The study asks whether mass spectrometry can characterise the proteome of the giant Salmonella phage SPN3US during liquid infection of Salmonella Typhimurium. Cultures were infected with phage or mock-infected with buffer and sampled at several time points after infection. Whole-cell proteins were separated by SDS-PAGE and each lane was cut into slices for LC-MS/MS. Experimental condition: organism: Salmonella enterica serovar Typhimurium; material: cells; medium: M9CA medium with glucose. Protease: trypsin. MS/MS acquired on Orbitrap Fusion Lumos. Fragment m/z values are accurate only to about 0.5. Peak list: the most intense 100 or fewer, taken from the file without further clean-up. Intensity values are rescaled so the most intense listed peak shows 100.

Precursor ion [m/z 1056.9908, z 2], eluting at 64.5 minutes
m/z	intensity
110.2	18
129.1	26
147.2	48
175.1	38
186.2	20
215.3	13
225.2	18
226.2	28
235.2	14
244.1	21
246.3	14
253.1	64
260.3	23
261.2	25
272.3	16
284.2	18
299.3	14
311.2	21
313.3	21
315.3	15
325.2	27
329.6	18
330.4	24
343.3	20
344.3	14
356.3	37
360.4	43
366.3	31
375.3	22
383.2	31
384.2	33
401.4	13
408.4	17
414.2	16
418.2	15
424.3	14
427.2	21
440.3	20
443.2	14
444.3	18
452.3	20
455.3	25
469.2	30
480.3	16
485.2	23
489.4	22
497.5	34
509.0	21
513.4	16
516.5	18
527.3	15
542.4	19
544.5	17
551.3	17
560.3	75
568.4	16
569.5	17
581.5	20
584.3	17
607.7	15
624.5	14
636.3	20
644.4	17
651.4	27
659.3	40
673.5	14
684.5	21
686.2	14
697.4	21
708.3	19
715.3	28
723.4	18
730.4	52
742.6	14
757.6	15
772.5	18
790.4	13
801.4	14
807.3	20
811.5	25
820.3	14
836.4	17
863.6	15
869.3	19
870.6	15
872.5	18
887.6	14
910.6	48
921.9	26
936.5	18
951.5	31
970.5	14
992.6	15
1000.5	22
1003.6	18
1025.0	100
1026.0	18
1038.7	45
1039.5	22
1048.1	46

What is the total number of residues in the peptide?
A total of 19 residues.

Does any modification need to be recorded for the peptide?
Yes. Present: oxidation on M16 and carbamidomethylation on C18.

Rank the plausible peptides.
DHLNGNGVEIIDISPM[+15.9949]GC[+57.0215]R, near certain

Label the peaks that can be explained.
110.2 is imm(H); 175.1 is y1+; 225.2 is a2+; 235.2 is b2-H2O+; 253.1 is b2+; 366.3 is b3+; 452.3 is a4+; 480.3 is b4+; 636.3 is y5+; 651.4 is b6+; 708.3 is b7+; 723.4 is y6+; 790.4 is b8-NH3+; 807.3 is b8+; 836.4 is y7+; 936.5 is b9+; 951.5 is y8+; 1048.1 is prec-H2O++

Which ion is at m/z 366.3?
That peak, m/z 366.3, is b3+: the first 3 residues (DHL), charge 1+.